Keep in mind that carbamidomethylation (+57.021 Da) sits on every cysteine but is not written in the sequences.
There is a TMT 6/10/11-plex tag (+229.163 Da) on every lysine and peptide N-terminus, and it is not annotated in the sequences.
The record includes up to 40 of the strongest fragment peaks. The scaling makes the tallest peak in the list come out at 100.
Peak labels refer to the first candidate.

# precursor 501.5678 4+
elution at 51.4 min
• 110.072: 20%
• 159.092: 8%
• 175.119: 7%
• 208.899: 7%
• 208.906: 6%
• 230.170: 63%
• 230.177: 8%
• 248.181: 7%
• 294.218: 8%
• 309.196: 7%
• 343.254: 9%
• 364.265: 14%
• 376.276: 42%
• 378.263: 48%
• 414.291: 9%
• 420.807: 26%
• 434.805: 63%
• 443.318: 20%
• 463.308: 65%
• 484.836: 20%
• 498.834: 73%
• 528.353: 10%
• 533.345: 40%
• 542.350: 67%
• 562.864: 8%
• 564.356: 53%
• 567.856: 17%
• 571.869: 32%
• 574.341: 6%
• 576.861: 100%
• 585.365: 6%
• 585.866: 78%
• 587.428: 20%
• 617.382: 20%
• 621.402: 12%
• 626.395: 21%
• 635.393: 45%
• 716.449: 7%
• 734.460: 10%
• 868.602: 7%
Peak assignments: 376.276 y1; 463.308 y2; 564.356 y3; 635.393 y4; 734.460 y5; 587.428 b1; 294.218 b1^2; 378.263 b3^2; 868.602 b4; 434.805 b4^2; 498.834 b5^2; 542.350 b6^2; 585.866 b7^2; 617.382 y4-18; 309.196 y4-18^2; 716.449 y5-18; 533.345 b6-18^2; 576.861 b7-18^2; 626.395 b8-18^2; 230.170 tag ion
Peptide candidates:
1. KPALQSSVVATSK - very high
Modifications: only the fixed ones
Molecular formula: C81[13C]12H162N19[15N]3O25
Calculated mass: 2002.2395 Da
Precursor mass error: +1.3 ppm
Backbone bonds with an ion: 11 of 12
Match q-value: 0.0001
From protein: Pinin (PNN, Q9H307)
Residues: 109-121

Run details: The sample originates from Homo sapiens. Recorded for this sample: run type: fraction series; material: cells; fraction: 8. Protein digestion was performed with trypsin. The instrument was Q Exactive HF, and the fragmentation method was HCD.